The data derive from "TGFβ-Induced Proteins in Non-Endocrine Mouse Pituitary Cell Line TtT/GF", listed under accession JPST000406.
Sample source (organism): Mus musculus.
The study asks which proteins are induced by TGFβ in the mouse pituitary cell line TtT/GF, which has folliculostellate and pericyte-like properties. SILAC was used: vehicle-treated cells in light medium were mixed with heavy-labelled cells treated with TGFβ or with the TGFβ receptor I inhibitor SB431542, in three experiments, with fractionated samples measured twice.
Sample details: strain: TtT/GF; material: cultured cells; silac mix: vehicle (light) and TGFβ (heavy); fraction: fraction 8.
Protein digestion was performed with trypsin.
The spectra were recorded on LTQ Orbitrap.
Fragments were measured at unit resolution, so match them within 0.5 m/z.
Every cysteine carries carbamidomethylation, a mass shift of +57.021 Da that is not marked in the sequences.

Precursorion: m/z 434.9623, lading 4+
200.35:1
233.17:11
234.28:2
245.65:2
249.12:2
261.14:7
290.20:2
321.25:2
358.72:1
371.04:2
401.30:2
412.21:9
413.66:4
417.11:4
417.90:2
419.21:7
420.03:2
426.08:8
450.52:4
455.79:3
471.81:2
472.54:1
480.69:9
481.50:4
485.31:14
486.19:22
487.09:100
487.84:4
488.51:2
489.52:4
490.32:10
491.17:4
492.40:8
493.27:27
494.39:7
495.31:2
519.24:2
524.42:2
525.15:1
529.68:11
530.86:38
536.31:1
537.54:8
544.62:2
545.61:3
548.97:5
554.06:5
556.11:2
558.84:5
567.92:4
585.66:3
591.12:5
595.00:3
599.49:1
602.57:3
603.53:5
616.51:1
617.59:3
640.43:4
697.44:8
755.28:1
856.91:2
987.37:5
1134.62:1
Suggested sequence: FLQDHGSDSFLAEHK(+6), 0.99
Mass error: -3.5 ppm
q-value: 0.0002
From protein: Peptidyl-prolyl cis-trans isomerase FKBP3 (Fkbp3, Q62446)
Order not fixed by the main ion series: Q3-D4, G6-S9, A12-E13, H14-K15
Labelled peaks:
ion	m/z
y2	290.20
y4	490.32
y4++	245.65
y10++	548.97
y11+++	412.21
y13+++	493.27
y14+++	530.86
b2	261.14
b9	987.37
b10++	567.92
b4-H2O	486.19
b9-H2O++	485.31
b10-H2O++	558.84
a2	233.17
y13-H2O+++ or b4-NH3	487.09
y4 13C	491.17